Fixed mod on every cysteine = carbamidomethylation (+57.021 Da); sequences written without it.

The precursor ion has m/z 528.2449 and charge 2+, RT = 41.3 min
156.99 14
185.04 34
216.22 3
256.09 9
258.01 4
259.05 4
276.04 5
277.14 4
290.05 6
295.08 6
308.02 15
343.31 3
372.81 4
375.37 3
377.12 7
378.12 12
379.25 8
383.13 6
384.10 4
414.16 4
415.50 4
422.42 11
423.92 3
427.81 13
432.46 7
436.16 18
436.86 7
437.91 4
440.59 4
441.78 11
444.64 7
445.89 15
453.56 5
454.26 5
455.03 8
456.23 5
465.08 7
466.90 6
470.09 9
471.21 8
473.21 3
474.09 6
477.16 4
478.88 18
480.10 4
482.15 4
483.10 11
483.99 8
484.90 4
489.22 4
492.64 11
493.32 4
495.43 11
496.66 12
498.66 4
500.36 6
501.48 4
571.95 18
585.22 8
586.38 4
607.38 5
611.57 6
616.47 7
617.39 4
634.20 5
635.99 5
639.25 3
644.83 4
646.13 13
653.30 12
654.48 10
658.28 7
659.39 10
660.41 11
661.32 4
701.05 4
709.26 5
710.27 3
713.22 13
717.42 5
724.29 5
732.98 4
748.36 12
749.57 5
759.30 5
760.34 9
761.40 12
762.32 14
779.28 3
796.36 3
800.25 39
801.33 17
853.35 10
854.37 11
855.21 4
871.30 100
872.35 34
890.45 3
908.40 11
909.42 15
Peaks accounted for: 156.99 (a2), 185.04 (b2), 256.09 (b3), 290.05 (y2-H2O), 308.02 (y2), 436.16 (y7 2+), 454.26 (b5-NH3), 492.64 (y8 2+), 585.22 (y4), 586.38 (y4 isotope), 634.20 (b6), 713.22 (y5), 748.36 (b7), 800.25 (y6), 801.33 (y6 isotope), 871.30 (y7), 872.35 (y7 isotope), 890.45 (b8-H2O), 908.40 (b8)
Peptide: ALASKYNCE (prob. 99%)
Calculated monoisotopic mass: 1054.4753 Da; Share of listed intensity explained: 39%; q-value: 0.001; Protein: Ubiquitin-ribosomal protein eL40A fusion protein (ubi1, P0CH06); Protein's organism: Schizosaccharomyces pombe; Peptide ends: one end was not made by the enzyme

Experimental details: Species: Schizosaccharomyces pombe OY26. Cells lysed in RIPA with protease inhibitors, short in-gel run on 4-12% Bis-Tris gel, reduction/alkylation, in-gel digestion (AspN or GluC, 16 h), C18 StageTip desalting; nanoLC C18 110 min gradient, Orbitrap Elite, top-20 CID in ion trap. The sample: strain: oy26; material: whole cell lysate; extract: in-gel digest with GluC. Protease: Glu-C. Instrument: LTQ Orbitrap Elite, CID. Fragment m/z values are accurate only to about 0.5.